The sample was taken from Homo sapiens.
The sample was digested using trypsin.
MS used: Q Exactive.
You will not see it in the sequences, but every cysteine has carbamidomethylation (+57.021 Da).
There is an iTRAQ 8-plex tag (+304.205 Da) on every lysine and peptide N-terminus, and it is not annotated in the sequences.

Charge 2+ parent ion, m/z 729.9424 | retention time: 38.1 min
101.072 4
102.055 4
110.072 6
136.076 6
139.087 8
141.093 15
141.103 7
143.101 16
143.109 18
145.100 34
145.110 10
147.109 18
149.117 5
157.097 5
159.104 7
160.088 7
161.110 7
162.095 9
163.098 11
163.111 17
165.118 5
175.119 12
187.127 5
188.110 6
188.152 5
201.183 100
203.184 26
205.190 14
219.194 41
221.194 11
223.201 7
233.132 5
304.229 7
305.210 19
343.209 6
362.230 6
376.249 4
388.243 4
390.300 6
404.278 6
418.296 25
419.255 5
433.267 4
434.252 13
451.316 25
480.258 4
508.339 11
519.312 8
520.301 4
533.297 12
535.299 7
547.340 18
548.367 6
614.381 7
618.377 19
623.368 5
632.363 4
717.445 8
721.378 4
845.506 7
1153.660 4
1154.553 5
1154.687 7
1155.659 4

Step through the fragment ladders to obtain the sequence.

Converting the precursor at m/z 729.9424 (2+) to neutral mass gives 1457.870 Da.

Series: b; read from: N-terminus; start: a proton (1.007):
b1 418.296: +417.289 = L/I with the terminal +304.21
b2 547.340: +129.044 = E
b3 618.377: +71.037 = A
b4 717.445: +99.068 = V
b5 845.506: +128.061 = Q
How far from the last b ion to MH+ minus water? 595.36 = maybe K(+304.21) + Y; order not shown

Putting the steps together: LEAVQ[gap 595.36]. This is not a full sequence. L stands for leucine or isoleucine, which have the same mass.

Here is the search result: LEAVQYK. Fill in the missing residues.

Gap 595.36 -> YK[+304.2054] (595.364)
The peptide's calculated mass is 1457.870 Da.

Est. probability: 0.98
Explained peaks: 101.072 imm. Q, 102.055 imm. E, 136.076 imm. Y, 305.210 intact tag, 390.300 a1, 418.296 b1, 451.316 y1, 547.340 b2, 614.381 y2, 618.377 b3, 717.445 b4, 845.506 b5